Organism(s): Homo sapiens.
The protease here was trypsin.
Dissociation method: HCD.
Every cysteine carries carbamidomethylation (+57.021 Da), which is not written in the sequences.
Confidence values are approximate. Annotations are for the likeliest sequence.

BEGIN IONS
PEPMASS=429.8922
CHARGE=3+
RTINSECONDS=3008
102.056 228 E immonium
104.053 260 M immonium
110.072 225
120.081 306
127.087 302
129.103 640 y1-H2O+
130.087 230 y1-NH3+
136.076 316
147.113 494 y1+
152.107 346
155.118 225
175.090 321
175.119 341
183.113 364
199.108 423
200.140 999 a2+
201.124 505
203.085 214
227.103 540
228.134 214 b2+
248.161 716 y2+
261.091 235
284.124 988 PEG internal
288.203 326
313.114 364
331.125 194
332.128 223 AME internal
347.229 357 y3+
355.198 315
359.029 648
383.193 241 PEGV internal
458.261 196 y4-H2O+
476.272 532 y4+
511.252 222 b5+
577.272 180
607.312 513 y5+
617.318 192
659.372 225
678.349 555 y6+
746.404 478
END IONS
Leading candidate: NLPEGVAMEVTK (almost certain, 99%)
PTMs: none | Matched intensity: 50% | Order taken from the database: N1-L2, P3-G5